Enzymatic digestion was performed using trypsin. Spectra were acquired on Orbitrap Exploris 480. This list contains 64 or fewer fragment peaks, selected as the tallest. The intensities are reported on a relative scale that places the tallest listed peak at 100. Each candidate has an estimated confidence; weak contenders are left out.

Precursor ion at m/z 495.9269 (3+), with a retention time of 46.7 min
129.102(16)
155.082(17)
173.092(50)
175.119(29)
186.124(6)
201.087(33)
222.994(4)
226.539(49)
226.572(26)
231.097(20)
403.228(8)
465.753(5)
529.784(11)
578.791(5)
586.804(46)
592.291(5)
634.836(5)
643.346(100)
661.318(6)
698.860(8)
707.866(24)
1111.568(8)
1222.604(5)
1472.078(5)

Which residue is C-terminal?
Arginine, R.

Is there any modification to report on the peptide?
No, none to report.

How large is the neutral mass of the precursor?
(m/z − 1.00728) × 3 = 1484.759 Da.

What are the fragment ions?
| m/z | ion |
|---|---|
| 175.119 | y1 +R |
| 403.228 | y3 +ID |
| 661.318 | y5 +EE |
| 465.753 | y7^2 +LR |
| 529.784 | y8^2 +Q |
| 586.804 | y9^2 +N |
| 643.346 | y10^2 +L |
| 707.866 | y11^2 +E |
| 201.087 | b2 +AE |
| 634.836 | y10-NH3^2 |
| 698.860 | y11-H2O^2 |
| 173.092 | a2 |

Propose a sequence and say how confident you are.
1) AELNQLREEIDR: 0.99

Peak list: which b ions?
b2.

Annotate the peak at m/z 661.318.
Assignment for m/z 661.318: y5, i.e. the last 5 residues (EEIDR), charge 1+.

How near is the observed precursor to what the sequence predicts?
Calculated m/z: 495.9267; error: +0.4 ppm.